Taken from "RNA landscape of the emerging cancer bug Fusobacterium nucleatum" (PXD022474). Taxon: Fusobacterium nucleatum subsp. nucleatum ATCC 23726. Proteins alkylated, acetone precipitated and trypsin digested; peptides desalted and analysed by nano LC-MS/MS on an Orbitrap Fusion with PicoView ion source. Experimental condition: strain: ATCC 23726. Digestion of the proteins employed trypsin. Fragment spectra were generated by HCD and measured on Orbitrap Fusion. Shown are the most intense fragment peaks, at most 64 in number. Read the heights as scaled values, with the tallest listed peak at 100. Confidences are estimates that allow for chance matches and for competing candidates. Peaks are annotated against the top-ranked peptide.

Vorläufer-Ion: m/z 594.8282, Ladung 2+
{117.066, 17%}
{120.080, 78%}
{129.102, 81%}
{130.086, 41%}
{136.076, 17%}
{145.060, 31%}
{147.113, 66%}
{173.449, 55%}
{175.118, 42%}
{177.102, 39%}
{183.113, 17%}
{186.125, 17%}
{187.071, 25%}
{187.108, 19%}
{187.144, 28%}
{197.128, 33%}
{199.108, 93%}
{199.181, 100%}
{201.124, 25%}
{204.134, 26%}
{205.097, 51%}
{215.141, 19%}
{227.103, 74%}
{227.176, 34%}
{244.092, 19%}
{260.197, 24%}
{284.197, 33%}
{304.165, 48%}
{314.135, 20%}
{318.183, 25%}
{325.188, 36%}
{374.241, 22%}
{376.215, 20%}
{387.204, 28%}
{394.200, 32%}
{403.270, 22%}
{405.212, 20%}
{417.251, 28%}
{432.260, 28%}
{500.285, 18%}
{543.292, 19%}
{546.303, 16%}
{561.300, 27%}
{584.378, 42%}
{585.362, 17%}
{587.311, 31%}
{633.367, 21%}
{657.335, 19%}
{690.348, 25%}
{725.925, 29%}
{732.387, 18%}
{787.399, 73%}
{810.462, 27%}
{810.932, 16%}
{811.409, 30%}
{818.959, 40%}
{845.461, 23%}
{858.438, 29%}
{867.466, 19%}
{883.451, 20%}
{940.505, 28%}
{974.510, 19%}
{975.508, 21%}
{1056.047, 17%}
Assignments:
129.102: y1-H2O
130.086: y1-NH3
147.113: y1
187.144: a2
197.128: b2-H2O
215.141: b2
376.215: y3
732.387: y6
845.461: y7
974.510: y8
975.508: y8 isotope
Candidate: ITELENITQK (confidence 0.90)
Mods: none | Calculated mass: 1187.6398 Da | Mass error: +1.7 ppm | Bonds covered: 5 of 9 | Organism: Fusobacterium nucleatum | Measured neutral mass: 1187.642 Da | Stretches of unproven order: I1-T2, E5-I7, T8-Q9